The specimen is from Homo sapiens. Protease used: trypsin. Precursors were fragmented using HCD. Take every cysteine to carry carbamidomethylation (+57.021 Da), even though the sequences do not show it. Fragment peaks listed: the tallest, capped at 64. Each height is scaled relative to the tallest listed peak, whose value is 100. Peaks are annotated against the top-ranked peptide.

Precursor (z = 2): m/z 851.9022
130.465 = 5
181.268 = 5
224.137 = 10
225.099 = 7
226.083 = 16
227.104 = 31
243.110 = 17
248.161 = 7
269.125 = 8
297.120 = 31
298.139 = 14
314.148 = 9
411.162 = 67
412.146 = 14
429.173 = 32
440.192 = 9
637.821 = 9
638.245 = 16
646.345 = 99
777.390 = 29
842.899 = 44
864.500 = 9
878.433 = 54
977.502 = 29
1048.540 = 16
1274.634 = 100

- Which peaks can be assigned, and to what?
  y2 +TK = 248.16, y6 = 646.35, y7 +M = 777.39, y8 +T = 878.43, y9 +V = 977.50, y10 +A = 1048.54, y12 +PQ[Deamidated] = 1274.63, y12++ = 637.82, b2 +QN = 243.11, b3 +A = 314.15, b4 +D = 429.17, b2-H2O = 225.10, b2-NH3 = 226.08, b3-NH3 = 297.12, b4-H2O = 411.16, b4-NH3 = 412.15, b6-NH3 = 638.25, prec-H2O++ = 842.90, PQ[Deamidated] internal = 227.10, PQ[Deamidated]A internal = 298.14

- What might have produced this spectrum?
  QNADPQ[Deamidated]AVTMPATETK
Certainty: 99%

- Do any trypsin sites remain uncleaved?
  It has none.

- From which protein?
  Melanoma-associated antigen D2 (MAGED2, Q9UNF1), residues 109 to 124.

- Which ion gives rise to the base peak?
  Peak at m/z 1274.634, assigned y12: the last 12 residues (PQAVTMPATETK), charge 1+.